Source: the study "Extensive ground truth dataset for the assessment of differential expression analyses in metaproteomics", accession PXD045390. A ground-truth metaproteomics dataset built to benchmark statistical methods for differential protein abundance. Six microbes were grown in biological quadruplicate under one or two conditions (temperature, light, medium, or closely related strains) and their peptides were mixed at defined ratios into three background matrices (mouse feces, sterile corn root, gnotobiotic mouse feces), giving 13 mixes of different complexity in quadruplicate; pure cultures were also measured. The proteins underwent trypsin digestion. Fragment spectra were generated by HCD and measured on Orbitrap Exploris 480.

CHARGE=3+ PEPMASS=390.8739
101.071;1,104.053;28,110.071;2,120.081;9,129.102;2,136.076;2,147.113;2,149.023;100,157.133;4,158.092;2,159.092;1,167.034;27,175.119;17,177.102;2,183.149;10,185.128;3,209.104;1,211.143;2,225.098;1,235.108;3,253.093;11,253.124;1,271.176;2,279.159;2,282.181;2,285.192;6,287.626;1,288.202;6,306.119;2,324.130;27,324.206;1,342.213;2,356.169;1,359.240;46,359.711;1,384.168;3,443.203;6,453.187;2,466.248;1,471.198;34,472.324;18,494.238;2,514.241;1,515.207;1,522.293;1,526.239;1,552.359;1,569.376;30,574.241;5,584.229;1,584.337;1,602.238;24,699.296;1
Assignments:
* 104.053 = Imm-M
* 110.071 = Imm-H
* 120.081 = Imm-F
* 157.133 = int(IA-28)
* 158.092 = y(1)-17
* 175.119 = y(1)
* 183.149 = int(PI-28)
* 185.128 = int(IA)
* 209.104 = int(HA)
* 211.143 = int(PI)
* 225.098 = a(2)
* 253.093 = b(2)
* 271.176 = y(2)-17
* 282.181 = int(PIA)
* 285.192 = y(5)^2
* 288.202 = y(2)
* 306.119 = b(3)-18
* 324.130 = b(3)
* 342.213 = y(3)-17
* 356.169 = int(HAF)
* 359.240 = y(3)
* 443.203 = a(4)
* 453.187 = b(4)-18
* 471.198 = b(4)
* 472.324 = y(4)
* 569.376 = y(5)
* 574.241 = a(5)
* 584.229 = b(5)-18
* 602.238 = b(5)
* 699.296 = b(6)
Top hit: DHAFMPIAIR
P(correct): 99%
Molecular formula: C53H83N15O13S | Theoretical neutral mass: 1169.6015 Da | Error: -1.4 ppm | Measured neutral mass: 1169.600 Da | Order taken from the database: D1-H2